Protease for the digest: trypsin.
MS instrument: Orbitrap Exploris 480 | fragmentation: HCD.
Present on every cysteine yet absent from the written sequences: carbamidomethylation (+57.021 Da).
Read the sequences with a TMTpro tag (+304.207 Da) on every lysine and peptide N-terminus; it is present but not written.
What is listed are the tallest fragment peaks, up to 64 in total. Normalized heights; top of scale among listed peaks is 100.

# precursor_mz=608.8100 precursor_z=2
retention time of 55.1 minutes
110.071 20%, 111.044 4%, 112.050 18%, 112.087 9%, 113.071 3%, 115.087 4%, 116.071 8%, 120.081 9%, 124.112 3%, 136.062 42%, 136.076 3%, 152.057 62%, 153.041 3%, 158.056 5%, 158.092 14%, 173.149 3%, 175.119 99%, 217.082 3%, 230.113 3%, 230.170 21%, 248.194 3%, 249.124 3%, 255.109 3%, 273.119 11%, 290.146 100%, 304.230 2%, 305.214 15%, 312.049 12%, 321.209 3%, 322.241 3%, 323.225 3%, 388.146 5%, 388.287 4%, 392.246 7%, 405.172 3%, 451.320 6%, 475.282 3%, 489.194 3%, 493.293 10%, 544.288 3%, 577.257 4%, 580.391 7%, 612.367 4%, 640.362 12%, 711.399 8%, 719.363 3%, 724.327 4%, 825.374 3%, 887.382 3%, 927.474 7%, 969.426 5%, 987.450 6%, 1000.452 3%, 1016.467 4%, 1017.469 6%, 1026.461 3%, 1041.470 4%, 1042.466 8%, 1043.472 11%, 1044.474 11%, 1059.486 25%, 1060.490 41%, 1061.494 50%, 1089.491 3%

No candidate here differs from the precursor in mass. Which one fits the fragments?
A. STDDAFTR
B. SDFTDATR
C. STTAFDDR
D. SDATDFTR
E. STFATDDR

E. The matched b and y ions number 5 for A, 3 for B, 8 for C, 3 for D and 11 for E.

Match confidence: 0.99
Peak assignments: 112.09 is imm(R-NH3), 120.08 is imm(F), 158.09 is y1-NH3, 175.12 is y1, 273.12 is y2-NH3, 290.15 is y2, 305.21 is intact tag, 388.15 is y3-NH3, 392.25 is b1, 405.17 is y3, 475.28 is b2-H2O, 489.19 is y4-NH3, 493.29 is b2, 577.26 is y5, 612.37 is a3, 640.36 is b3, 711.40 is b4, 724.33 is y6, 825.37 is y7, 927.47 is b6